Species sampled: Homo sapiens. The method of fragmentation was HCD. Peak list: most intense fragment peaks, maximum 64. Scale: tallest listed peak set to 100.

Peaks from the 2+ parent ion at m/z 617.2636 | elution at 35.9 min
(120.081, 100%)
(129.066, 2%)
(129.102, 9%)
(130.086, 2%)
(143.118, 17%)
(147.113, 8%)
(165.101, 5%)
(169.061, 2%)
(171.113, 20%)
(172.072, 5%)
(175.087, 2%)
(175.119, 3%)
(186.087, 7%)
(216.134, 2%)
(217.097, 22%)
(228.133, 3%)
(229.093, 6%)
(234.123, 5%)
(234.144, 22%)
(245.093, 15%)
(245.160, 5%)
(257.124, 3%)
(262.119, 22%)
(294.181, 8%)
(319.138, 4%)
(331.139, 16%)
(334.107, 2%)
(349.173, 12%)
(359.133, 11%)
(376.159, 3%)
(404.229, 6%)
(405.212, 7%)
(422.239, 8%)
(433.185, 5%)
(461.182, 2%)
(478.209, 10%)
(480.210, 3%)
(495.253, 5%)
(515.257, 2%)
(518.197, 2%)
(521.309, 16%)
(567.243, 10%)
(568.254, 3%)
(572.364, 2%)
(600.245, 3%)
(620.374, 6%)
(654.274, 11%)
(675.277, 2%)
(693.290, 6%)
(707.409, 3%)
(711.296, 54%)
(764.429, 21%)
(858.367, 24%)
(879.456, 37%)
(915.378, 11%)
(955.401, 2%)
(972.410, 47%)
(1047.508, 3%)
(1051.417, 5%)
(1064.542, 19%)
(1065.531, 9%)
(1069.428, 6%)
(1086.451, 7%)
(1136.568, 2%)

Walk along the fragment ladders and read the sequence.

Neutral mass 1232.513 Da (precursor m/z 617.2636, 2+).

y series from the C-terminal end, starting value H2O + H+ (19.018):
y1 147.113: +128.095 = K
y2 234.144: +87.031 = S
y3 349.173: +115.029 = D
y4 480.210: +131.037 = M
y5 567.243: +87.033 = S
y6 654.274: +87.031 = S
y7 711.296: +57.022 = G
y8 858.367: +147.071 = F
y9 915.378: +57.011 = G
y10 972.410: +57.032 = G
y11 1086.451: +114.041 = N
From the last y ion to the intact peptide (MH+): 147.07 = F

b ions read from the N-terminal end; the starting point is a proton (1.007):
b2 262.119: +261.112 = a gap that may be F + N (this step gives no order)
b3 319.138: +57.019 = G
b4 376.159: +57.021 = G

The sequence assigned to this spectrum is FNGGFGSSMDSK, and its computed mass is 1232.513 Da.

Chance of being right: 99%
Ions assigned: 120.08 is immonium F, 129.10 is y1-H2O+, 130.09 is y1-NH3+, 147.11 is y1+, 172.07 is internal-NG, 216.13 is y2-H2O+, 229.09 is internal-NGG, 234.12 is a2+, 234.14 is y2+, 245.09 is b2-NH3+, 262.12 is b2+, 319.14 is b3+, 334.11 is internal-SMD, 349.17 is y3+, 359.13 is b4-NH3+, 376.16 is b4+, 480.21 is y4+, 567.24 is y5+, 654.27 is y6+, 693.29 is y7-H2O+, 711.30 is y7+, 858.37 is y8+, 915.38 is y9+, 972.41 is y10+, 1069.43 is y11-NH3+, 1086.45 is y11+